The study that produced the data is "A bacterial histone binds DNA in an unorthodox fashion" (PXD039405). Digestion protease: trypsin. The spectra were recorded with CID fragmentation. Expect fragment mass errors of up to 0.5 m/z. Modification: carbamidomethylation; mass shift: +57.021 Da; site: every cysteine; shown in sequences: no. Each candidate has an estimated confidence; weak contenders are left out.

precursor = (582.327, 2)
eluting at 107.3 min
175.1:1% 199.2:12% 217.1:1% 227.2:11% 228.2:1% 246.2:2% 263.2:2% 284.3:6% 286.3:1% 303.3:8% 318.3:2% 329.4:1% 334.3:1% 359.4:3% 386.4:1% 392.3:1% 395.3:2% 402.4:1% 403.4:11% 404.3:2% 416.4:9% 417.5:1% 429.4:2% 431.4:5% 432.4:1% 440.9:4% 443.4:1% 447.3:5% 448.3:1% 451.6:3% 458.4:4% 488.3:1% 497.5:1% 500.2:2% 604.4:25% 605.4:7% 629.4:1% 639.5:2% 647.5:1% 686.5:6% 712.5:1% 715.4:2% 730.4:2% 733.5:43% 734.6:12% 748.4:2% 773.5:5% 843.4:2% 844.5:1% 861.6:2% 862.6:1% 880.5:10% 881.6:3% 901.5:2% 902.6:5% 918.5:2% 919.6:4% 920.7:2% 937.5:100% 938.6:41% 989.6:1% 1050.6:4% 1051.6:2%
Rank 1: ILGFESTIGAR, firm, 99%
Elemental formula: C52H86N14O16
Theoretical neutral mass: 1162.6346 Da
Explained intensity: 83%
Bond coverage: 8 of 10
Protein's organism: Bdellovibrio bacteriovorus
Residues the ladder does not order: S6-T7, A10-R11
Assignments: 937.5 [y9], 733.5 [y7], 938.6 [y9 isotope], 604.4 [y6], 734.6 [y7 isotope], 199.2 [a2], 227.2 [b2], 403.4 [a4], 880.5 [y8], 416.4 [y4], 303.3 [y3], 605.4 [y6 isotope], 284.3 [b3], 431.4 [b4], 1050.6 [y10], 919.6 [y9-18], 440.9 [y8^2+], 881.6 [y8 isotope], 1051.6 [y10 isotope], 843.4 [b8-18], 730.4 [b7-18], 901.5 [b9-17], 246.2 [y2], 715.4 [y7-18], 748.4 [b7], 920.7 [y9-18 isotope], 417.5 [y4 isotope], 844.5 [b8-18 isotope], 432.4 [b4 isotope]